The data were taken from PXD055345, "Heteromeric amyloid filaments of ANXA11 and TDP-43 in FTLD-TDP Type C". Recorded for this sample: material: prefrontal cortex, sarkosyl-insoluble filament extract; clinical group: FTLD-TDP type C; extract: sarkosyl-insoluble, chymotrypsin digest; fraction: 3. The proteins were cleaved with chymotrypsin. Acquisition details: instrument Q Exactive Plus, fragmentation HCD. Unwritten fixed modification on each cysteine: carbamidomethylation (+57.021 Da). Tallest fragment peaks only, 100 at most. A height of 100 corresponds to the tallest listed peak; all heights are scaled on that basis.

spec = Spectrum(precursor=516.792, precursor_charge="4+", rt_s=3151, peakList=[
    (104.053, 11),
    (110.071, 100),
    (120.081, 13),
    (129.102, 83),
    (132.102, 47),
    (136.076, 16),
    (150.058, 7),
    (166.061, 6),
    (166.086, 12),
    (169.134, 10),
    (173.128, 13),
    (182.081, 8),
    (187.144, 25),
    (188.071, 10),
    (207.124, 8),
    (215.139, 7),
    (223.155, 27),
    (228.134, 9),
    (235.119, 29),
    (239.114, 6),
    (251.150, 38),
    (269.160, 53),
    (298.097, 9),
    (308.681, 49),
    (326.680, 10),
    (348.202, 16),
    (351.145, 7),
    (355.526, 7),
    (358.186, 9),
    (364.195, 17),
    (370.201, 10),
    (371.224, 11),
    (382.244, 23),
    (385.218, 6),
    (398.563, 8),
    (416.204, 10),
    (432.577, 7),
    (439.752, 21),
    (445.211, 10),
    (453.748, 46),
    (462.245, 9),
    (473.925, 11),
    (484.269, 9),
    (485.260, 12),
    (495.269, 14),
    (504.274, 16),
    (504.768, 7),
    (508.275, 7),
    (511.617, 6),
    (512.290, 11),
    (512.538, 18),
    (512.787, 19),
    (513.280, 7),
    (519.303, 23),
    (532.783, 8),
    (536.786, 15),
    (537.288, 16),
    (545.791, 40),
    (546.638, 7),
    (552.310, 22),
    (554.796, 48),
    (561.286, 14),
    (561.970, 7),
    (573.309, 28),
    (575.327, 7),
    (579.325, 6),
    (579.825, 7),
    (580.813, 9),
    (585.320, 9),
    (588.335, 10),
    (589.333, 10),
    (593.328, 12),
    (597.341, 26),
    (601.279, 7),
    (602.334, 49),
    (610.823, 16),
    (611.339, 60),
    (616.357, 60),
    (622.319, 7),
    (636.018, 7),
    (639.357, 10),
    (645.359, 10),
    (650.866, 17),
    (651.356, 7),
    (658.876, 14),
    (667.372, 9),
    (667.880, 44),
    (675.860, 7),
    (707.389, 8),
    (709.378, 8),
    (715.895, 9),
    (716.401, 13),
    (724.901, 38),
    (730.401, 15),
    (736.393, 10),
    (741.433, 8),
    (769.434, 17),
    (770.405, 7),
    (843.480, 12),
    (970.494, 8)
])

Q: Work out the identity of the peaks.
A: 132.102 y1, 269.160 y2, 382.244 y3, 519.303 y4, 616.357 y5, 308.681 y5++, 730.401 y6, 843.480 y7, 432.577 y11+++, 358.186 b3, 445.211 b4, 573.309 b5, 769.434 b7, 385.218 b7++, 453.748 b8++, 504.274 b9++, 554.796 b10++, 370.201 b10+++, 611.339 b11++, 667.880 b12++, 724.901 b13++, 251.150 y2-H2O, 639.357 y11-H2O++, 326.680 b6-H2O++, 495.269 b9-H2O++, 545.791 b10-H2O++, 602.334 b11-H2O++, 658.876 b12-H2O++, 715.895 b13-H2O++, 741.433 a7, 512.290 precursor-H2O++++, 512.538 precursor-NH3++++, 187.144 internal TI-CO, 207.124 internal PH-CO, 215.139 internal TI, 228.134 internal LN, 235.119 internal PH, 239.114 internal HT, 348.202 internal PHI, 462.245 internal LNPH, 485.260 internal PHIH, 110.071 imm. H, 512.787 precursor-NH3++++ 13C, 716.401 b13-H2O++ 13C

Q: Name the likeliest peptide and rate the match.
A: SRNSKPVHTTILNPHIHL (confident, 99%)